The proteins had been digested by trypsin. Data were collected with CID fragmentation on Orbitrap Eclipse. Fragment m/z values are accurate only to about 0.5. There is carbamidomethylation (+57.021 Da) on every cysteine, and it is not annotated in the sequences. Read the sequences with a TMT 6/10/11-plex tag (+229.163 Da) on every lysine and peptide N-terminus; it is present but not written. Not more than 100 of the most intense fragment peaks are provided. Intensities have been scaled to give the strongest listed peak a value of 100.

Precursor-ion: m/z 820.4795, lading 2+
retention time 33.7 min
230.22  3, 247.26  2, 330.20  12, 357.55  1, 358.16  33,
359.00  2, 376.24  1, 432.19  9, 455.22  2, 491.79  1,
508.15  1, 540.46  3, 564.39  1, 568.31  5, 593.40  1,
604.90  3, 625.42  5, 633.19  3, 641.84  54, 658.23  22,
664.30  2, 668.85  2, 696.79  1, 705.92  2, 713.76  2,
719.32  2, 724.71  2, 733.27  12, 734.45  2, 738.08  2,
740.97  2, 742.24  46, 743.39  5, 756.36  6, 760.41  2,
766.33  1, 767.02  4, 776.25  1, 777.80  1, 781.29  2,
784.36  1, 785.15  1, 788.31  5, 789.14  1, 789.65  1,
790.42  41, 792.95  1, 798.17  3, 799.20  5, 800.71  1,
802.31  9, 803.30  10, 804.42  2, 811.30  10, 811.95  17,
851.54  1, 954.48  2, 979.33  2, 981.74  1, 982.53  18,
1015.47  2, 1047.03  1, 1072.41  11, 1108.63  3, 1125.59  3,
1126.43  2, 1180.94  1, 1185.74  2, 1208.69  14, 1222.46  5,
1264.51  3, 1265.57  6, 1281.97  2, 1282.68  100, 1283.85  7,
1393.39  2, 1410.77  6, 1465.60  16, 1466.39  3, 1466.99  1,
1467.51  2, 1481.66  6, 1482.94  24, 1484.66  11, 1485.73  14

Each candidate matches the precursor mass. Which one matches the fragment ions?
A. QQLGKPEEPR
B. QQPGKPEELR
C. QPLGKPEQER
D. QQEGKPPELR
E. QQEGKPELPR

The answer is C.

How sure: almost certain
Ions assigned:
330.20,a(1)
358.16,b(1)
359.00,b(1)+i
432.19,y(3)
568.31,b(3)
604.90,b(7)^2
625.42,b(4)
641.84,y(9)^2
658.23,y(5)
733.27,b(9)^2
811.30,p-18^2
982.53,b(5)
1072.41,y(7)
1185.74,y(8)
1208.69,b(7)
1264.51,y(9)-18
1265.57,y(9)-17
1282.68,y(9)
1283.85,y(9)+i
1465.60,b(9)